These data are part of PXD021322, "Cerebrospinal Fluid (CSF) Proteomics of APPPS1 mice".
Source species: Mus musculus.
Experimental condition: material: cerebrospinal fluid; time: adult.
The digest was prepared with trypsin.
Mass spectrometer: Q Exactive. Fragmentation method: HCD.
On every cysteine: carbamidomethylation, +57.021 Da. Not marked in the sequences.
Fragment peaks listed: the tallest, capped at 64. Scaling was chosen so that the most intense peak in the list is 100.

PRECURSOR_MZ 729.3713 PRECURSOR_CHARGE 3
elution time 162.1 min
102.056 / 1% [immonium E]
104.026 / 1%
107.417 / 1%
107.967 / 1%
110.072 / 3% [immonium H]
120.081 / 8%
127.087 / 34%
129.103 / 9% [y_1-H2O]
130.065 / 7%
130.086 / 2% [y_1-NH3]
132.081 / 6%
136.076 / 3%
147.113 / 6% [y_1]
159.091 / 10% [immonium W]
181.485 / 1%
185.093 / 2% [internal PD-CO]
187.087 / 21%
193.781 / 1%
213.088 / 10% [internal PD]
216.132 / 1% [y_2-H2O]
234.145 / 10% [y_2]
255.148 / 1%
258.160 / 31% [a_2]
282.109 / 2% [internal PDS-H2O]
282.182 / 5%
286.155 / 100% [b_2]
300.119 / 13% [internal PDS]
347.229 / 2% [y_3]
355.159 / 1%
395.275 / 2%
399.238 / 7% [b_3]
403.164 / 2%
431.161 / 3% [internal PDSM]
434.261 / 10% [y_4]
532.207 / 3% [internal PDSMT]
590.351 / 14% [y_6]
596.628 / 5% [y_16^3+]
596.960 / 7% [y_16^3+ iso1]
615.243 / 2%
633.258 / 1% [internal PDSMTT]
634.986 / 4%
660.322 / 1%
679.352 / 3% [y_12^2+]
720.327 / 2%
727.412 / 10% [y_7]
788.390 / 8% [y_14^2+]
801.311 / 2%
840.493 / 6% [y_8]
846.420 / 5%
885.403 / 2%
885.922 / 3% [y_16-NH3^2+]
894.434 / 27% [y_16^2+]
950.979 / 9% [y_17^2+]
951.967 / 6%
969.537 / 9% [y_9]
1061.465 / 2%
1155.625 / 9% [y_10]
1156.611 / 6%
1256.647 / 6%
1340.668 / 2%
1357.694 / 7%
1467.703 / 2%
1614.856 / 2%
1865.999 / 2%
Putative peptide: VWLPDSMTTWEIHGVSLSK
Estimated probability: 99%
Precursor mass error: +2.0 ppm
Bond coverage: 13 of 18
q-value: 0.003
Protein match: Complement C4-B (C4b, P01029)
Residues: 795-813
Neutral mass: 2185.092 Da
Residues the ladder does not order: V1-W2, P4-D5, S6-M7, G14-V15